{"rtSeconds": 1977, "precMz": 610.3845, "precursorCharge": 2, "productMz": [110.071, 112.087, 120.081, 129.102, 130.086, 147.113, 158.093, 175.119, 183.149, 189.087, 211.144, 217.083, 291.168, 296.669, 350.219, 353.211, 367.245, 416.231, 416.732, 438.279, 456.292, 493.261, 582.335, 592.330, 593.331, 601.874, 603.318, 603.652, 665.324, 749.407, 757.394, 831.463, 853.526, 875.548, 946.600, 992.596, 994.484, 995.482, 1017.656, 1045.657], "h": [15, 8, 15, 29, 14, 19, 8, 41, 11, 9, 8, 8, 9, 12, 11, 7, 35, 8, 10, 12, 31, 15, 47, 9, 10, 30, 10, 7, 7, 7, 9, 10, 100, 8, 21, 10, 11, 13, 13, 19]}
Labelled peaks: y1 +R at 175.119; y9 at 853.526; b2 +PL at 211.144; b3 +R at 367.245; b9 at 875.548; b9²⁺ at 438.279; b11 +AV at 1045.657; y1-NH3 at 158.093; y10-NH3 at 992.596; b3-NH3 at 350.219; a2 at 183.149; a11 at 1017.656; prec-NH3²⁺ at 601.874; Imm-R-NH3 at 112.087
Hits: {"PLRPVALAGAVR": "85%"}
Mods: none
Elemental formula: C55H98N18O13
Error: -1.3 ppm
Share of listed intensity explained: 46%
Bond coverage: 4 of 11
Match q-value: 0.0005
Source protein: Hyaluronan and proteoglycan link protein 4 (Hapln4, Q80WM4)
Protein positions: 278-289

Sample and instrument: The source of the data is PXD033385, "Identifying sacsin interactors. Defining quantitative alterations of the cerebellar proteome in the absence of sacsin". The study covers Homo sapiens and Mus musculus. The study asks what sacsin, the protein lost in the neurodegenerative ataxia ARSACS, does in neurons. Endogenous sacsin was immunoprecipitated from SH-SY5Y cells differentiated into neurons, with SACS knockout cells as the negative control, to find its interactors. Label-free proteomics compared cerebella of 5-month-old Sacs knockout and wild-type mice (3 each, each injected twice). The sample: strain: C57BL/6; material: cerebellum; genotype: wild type; extract: whole tissue lysate (8 M urea); method: Orbitrap Exploris 480. Digestion: trypsin. The fragmentation method was HCD.